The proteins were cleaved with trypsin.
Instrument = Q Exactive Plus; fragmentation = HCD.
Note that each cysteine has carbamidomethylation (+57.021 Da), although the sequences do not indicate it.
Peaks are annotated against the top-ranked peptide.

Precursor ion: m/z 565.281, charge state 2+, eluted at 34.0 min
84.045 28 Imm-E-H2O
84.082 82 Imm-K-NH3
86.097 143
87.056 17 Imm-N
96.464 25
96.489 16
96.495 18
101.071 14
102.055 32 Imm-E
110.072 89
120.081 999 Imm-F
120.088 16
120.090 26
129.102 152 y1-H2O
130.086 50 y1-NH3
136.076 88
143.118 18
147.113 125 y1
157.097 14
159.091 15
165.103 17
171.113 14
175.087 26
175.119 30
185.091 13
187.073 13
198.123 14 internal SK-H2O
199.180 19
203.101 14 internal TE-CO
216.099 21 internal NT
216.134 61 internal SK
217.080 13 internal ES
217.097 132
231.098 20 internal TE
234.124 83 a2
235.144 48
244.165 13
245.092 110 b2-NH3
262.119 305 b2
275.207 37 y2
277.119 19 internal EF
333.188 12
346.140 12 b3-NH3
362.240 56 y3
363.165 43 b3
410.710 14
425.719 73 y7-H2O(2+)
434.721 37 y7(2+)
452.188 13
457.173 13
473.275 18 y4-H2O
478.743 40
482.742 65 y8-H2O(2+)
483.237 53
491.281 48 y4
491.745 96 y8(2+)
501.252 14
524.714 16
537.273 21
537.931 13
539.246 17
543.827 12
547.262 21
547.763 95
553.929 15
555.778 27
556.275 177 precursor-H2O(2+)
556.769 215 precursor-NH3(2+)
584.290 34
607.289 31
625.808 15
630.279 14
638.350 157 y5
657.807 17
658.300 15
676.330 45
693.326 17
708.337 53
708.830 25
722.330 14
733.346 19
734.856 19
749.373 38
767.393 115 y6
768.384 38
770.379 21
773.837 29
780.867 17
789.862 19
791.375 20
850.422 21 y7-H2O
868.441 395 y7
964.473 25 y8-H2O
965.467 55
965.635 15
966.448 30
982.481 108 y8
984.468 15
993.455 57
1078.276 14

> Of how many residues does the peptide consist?
It has 9 residues.

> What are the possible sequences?
FNTEFESKK
Match probability: 99%